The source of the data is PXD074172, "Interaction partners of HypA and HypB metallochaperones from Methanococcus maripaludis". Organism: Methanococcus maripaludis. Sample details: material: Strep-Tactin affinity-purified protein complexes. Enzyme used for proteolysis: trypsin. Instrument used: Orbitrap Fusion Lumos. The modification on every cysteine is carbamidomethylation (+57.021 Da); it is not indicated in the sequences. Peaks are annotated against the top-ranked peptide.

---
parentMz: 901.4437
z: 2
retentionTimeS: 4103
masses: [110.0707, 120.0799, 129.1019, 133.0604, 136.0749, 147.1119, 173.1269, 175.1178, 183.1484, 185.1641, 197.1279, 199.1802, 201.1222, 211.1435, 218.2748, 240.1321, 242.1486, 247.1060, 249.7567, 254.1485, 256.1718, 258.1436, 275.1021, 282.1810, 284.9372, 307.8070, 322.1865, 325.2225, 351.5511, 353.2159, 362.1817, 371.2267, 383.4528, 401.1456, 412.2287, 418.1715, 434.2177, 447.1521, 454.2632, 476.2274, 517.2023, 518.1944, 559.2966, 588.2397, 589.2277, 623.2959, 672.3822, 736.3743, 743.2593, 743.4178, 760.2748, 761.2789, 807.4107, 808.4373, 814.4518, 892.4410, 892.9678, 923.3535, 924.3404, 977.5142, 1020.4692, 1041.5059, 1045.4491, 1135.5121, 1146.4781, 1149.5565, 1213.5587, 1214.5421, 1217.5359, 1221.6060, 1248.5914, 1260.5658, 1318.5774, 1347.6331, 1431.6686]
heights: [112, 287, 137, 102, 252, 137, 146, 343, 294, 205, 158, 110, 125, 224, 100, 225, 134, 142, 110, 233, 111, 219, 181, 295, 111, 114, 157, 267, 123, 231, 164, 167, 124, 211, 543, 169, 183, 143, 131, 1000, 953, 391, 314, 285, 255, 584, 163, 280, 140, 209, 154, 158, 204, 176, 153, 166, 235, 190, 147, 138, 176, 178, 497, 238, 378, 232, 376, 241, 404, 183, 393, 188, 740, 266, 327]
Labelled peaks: y1 at 147.1119 | y4 at 434.2177 | y9 at 1045.4491 | y10 at 1146.4781 | y11 at 1217.5359 | y12 at 1318.5774 | y13 at 1431.6686 | b3 at 258.1436 | b4 at 371.2267 | b9 at 814.4518 | b10 at 977.5142 | b12 at 1221.6060 | b3-18 at 240.1321 | b4-18 at 353.2159 | a2 at 129.1019 | p-18^2 at 892.4410 | imm(F) at 120.0799 | imm(Y) at 136.0749
Peptide candidates:
1. VGTIITATGYDEFDATK [99%]
Monoisotopic mass: 1800.8782 Da | Error: -2.9 ppm | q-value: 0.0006 | Protein: H(2)/formate:CoB-CoM heterodisulfide,ferredoxin reductase subunit A (hdrA, Q6LWL2) | Measured neutral mass: 1800.873 Da | Order not shown by the fragments: V1-T3, D11-E12, D14-T16